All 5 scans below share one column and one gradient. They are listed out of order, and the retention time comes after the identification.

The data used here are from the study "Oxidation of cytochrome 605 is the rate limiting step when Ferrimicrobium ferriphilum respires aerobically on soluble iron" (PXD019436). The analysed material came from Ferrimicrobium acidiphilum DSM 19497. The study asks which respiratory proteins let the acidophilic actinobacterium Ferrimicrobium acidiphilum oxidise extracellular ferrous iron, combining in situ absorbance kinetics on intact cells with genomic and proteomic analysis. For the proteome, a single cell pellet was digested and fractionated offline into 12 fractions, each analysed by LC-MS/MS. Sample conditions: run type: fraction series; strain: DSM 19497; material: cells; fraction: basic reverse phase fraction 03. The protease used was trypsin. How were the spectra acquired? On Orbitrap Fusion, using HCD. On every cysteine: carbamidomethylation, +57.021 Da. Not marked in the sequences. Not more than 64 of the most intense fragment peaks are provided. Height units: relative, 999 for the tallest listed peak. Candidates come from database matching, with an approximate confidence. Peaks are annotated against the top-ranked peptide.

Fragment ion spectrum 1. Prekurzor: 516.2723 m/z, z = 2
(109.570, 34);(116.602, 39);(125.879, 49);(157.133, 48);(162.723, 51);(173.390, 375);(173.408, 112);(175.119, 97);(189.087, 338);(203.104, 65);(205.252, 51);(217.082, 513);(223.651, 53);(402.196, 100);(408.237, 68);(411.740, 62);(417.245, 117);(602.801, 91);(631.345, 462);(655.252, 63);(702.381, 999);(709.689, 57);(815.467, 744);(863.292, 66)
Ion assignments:
| m/z | ion |
|---|---|
| 175.119 | y1 |
| 189.087 | a2 |
| 217.082 | b2 |
| 408.237 | y7 2+ |
| 417.245 | y3 |
| 631.345 | y5 |
| 702.381 | y6 |
| 815.467 | y7 |
Matches:
- SEIADVIQ[+0.9840]R [95%]
RT: 29.9 min

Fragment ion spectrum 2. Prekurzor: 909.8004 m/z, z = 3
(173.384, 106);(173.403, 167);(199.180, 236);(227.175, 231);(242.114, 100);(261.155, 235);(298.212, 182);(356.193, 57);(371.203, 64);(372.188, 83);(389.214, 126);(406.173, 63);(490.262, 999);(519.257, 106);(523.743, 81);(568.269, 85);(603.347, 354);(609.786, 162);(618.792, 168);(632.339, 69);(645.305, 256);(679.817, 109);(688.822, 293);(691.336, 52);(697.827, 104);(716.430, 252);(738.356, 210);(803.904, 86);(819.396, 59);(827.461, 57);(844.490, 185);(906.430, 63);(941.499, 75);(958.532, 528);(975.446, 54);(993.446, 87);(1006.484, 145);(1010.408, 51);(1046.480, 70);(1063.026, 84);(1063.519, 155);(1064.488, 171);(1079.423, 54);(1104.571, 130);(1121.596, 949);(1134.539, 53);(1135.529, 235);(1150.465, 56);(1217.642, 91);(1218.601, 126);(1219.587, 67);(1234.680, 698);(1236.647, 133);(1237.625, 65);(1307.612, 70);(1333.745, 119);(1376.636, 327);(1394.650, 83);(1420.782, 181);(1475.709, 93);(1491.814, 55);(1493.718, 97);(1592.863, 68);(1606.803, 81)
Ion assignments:
| m/z | ion |
|---|---|
| 199.180 | a2 |
| 227.175 | b2 |
| 261.155 | y2 |
| 298.212 | b3 |
| 356.193 | internal NQL |
| 371.203 | y3-H2O |
| 372.188 | y3-NH3 |
| 389.214 | y3 |
| 406.173 | internal YNQ |
| 490.262 | y4 |
| 519.257 | internal LYNQ |
| 603.347 | y5 |
| 691.336 | b6 |
| 716.430 | y6 |
| 819.396 | b7 |
| 827.461 | y7-NH3 |
| 844.490 | y7 |
| 906.430 | b8 |
| 941.499 | y8-NH3 |
| 958.532 | y8 |
| 975.446 | b9-H2O |
| 993.446 | b9 |
| 1046.480 | b10-H2O |
| 1064.488 | b10 |
| 1104.571 | y9-NH3 |
| 1121.596 | y9 |
| 1135.529 | b11 |
| 1217.642 | y10-NH3 |
| 1234.680 | y10 |
| 1307.612 | b13 |
| 1333.745 | y11 |
| 1376.636 | b14-H2O |
| 1394.650 | b14 |
| 1420.782 | y12 |
| 1475.709 | b15-H2O |
| 1491.814 | y13 |
| 1493.718 | b15 |
| 1592.863 | y14 |
| 1606.803 | b16 |
Matches:
- LIAYN[+0.9840]DQSSAATASVLYNQLITQNK [85%]
- LIAYNDQ[+0.9840]SSAATASVLYNQLITQNK [10%]
RT: 42.6 min

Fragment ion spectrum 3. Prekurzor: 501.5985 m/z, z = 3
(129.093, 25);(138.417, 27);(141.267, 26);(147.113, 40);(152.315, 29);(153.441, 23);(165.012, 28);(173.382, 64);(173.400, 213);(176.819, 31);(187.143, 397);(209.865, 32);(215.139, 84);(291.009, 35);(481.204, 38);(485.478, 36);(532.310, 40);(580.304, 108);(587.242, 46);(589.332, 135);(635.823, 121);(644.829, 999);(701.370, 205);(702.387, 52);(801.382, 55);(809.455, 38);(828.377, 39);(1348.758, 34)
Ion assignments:
| m/z | ion |
|---|---|
| 147.113 | y1 |
| 187.143 | a2 |
| 215.139 | b2 |
| 532.310 | y5 |
| 580.304 | y11 2+ |
| 589.332 | y6 |
| 635.823 | y12-H2O 2+ |
| 644.829 | y12 2+ |
| 701.370 | y13 2+ |
| 801.382 | b7 |
Matches:
- TLEDRGELGASQVK [99%]
RT: 23.4 min

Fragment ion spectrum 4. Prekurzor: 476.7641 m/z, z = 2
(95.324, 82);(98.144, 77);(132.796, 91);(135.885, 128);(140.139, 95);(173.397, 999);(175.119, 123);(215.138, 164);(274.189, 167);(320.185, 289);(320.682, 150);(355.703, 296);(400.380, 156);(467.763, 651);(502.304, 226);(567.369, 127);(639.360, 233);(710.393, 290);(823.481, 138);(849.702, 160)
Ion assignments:
| m/z | ion |
|---|---|
| 175.119 | y1 |
| 215.138 | a2 |
| 274.189 | y2 |
| 320.185 | y5 2+ |
| 355.703 | y6 2+ |
| 467.763 | parent-H2O 2+ |
| 502.304 | y4 |
| 639.360 | y5 |
| 710.393 | y6 |
| 823.481 | y7 |
Matches:
- ELAHVEVR [99%]
RT: 25.1 min

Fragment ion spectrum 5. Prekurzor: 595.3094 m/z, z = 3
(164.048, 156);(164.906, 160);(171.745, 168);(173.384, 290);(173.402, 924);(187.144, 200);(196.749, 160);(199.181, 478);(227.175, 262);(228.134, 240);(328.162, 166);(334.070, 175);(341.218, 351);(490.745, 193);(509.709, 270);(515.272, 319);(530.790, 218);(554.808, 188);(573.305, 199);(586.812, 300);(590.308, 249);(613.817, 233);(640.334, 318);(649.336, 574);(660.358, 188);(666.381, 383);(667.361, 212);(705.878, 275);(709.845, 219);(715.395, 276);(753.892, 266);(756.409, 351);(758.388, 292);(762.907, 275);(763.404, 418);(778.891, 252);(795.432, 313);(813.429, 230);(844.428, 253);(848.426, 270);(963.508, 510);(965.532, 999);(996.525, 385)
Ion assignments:
| m/z | ion |
|---|---|
| 328.162 | y3 |
| 490.745 | y9 2+ |
| 613.817 | y11 2+ |
| 640.334 | b7-NH3 |
| 649.336 | y12 2+ |
| 705.878 | y13 2+ |
| 753.892 | y14-H2O 2+ |
| 756.409 | y7 |
| 762.907 | y14 2+ |
| 763.404 | y14 2+ iso1 |
| 813.429 | y15 2+ |
| 848.426 | y16-NH3 2+ |
Matches:
- ASTNLAVFHSPFLAHAT [99%]
RT: 37.4 min